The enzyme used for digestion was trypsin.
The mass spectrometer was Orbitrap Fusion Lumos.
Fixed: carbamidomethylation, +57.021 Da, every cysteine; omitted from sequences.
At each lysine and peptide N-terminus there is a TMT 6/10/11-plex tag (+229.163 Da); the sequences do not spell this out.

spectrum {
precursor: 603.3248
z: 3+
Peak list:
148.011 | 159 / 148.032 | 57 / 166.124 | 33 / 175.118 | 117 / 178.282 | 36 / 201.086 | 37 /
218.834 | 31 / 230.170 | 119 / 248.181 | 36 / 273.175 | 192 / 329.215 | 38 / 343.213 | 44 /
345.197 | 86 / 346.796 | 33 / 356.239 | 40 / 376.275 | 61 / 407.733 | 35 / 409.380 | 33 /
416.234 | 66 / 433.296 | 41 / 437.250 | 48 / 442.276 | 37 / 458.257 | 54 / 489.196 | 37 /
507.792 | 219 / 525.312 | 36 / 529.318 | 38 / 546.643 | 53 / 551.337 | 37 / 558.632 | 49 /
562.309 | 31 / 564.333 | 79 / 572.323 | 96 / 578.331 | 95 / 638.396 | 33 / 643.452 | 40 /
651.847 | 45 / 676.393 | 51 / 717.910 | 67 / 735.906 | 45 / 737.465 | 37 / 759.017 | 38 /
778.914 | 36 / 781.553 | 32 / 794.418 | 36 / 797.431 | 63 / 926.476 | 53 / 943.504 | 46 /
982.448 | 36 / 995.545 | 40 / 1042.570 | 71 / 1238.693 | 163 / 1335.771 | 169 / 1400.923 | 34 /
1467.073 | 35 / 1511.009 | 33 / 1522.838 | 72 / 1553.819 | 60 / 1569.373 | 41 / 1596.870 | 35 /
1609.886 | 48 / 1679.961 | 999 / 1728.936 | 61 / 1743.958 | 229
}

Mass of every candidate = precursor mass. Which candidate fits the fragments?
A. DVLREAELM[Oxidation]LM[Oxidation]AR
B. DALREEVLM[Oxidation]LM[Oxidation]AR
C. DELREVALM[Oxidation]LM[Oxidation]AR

Pick B, DALREEVLM[Oxidation]LM[Oxidation]AR.

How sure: 99%
Interpreted peaks:
| m/z | ion |
|---|---|
| 175.118 | y1 |
| 345.197 | b1 |
| 416.234 | b2 |
| 529.318 | b3 |
| 343.213 | b4++ |
| 407.733 | b5++ |
| 943.504 | b6 |
| 1042.570 | b7 |
| 578.331 | b8++ |
| 651.847 | b9++ |
| 442.276 | y4-CH4SO |
| 797.431 | b5-NH3 |
| 926.476 | b6-NH3 |
| 1238.693 | b9-CH4SO |
| 230.170 | cleaved tag |